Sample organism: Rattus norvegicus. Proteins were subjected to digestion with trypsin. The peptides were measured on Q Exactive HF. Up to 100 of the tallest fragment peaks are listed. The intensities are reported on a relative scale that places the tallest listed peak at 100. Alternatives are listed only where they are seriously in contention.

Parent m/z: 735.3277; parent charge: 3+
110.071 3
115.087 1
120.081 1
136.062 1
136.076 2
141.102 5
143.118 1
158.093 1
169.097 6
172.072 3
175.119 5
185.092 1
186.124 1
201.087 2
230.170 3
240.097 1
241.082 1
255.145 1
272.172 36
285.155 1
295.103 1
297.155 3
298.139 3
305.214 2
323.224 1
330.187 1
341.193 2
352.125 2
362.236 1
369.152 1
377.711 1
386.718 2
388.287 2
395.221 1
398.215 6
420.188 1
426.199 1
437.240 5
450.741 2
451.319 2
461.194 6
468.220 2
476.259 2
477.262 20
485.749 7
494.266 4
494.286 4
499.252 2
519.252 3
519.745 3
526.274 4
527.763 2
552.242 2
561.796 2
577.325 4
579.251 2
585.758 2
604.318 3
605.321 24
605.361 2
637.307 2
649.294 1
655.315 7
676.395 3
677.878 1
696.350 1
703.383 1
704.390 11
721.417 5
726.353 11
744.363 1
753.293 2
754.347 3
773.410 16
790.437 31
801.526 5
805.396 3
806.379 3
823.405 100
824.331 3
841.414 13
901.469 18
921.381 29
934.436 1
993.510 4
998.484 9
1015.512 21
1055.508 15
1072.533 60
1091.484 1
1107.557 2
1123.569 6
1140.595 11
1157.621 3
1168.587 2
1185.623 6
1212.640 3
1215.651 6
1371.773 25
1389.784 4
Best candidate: (tmtpro)-GDQVS(ph)QNGLPAEQGS(ph)PR
Chance of being right: 99%
Elemental formula: C78[13C]7H141N25[15N]2O37P2 | Theoretical neutral mass: 2202.9632 Da | Explained intensity: 64% | Bonds covered: 10 of 16 | Observed mass: 2202.961 Da | Stretches of unproven order: S5-N7, G8-L9, E12-S15
Matched peaks: internal-PA-CO = 141.10; y1-NH3 = 158.09; internal-PA = 169.10; internal-NG = 172.07; y1 = 175.12; internal-AE = 201.09; y2-NH3 = 255.15; y2 = 272.17; internal-NGL = 285.16; internal-PAE = 298.14; intact tag = 305.21; y3-H3PO4 = 341.19; b1 = 362.24; y4-H3PO4 = 398.22; internal-PAEQ = 426.20; y8²⁺ = 461.19; b2 = 477.26; y5-H3PO4 = 526.27; a3 = 577.33; b3 = 605.32; y6-H3PO4 = 655.32; a4 = 676.40; b4 = 704.39; y7-H3PO4 = 726.35; y6 = 753.29; b5-H3PO4 = 773.41; y8-H3PO4 = 823.41; y7 = 824.33; b6-H3PO4 = 901.47; y8 = 921.38; y10-H3PO4 = 993.51; b7-H3PO4 = 1015.51; b8-H3PO4 = 1072.53; y10 = 1091.48; y11-H3PO4 = 1107.56; b9-H3PO4 = 1185.62